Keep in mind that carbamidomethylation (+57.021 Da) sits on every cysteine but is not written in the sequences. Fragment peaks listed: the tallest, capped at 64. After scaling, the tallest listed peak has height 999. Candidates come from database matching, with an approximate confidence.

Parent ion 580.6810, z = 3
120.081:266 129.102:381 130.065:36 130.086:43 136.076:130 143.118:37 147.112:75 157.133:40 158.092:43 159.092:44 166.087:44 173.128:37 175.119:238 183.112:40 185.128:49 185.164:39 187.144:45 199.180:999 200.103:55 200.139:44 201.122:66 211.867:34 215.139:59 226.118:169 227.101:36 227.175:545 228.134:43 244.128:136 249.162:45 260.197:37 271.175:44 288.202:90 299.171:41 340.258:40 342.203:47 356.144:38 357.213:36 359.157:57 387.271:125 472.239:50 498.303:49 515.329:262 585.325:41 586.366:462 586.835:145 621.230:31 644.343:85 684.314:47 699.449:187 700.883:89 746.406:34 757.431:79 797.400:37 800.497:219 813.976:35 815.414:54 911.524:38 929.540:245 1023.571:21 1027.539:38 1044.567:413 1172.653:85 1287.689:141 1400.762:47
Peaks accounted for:
| m/z | ion |
|---|---|
| 175.119 | y1+ +R |
| 288.202 | y2+ +L |
| 387.271 | y3+ +V |
| 515.329 | y4+ +Q |
| 586.366 | y5+ +A |
| 699.449 | y6+ +L |
| 800.497 | y7+ +T |
| 929.540 | y8+ +E |
| 1044.567 | y9+ +D |
| 1172.653 | y10+ +K |
| 586.835 | y10++ |
| 1287.689 | y11+ +D |
| 644.343 | y11++ |
| 1400.762 | y12+ +L |
| 700.883 | y12++ |
| 757.431 | y13++ +I |
| 813.976 | y14++ +L |
| 227.175 | b2+ +IL |
| 340.258 | b3+ +I |
| 158.092 | y1-NH3+ |
| 271.175 | y2-NH3+ |
| 498.303 | y4-NH3+ |
| 911.524 | y8-H2O+ |
| 1027.539 | y9-NH3+ |
| 1023.571 | b9-H2O+ |
| 199.180 | a2+ |
| 157.133 | int LA-CO |
| 185.128 | int LA |
| 187.144 | int TL-CO |
| 200.103 | int AQ |
| 200.139 | int QV-CO |
| 215.139 | int TL |
| 228.134 | int QV |
| 244.128 | int DK |
| 299.171 | int AQV |
| 342.203 | int ILD |
| 357.213 | int LDK |
| 359.157 | int DKD |
| 472.239 | int LDKD |
Best candidate: ILILDKDETLAQVLR (secure)
Elemental formula: C78H138N20O24
Calculated mass: 1739.0193 Da
Bond coverage: 14 of 14
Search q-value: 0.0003
Precursor neutral mass: 1739.021 Da
Residues the ladder does not order: none

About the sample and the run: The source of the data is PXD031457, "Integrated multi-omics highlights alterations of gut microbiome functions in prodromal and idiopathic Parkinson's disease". Recorded for this sample: organism: human gut metagenome; material: feces. The protein sample was treated with trypsin for digestion. Acquired on Q Exactive HF.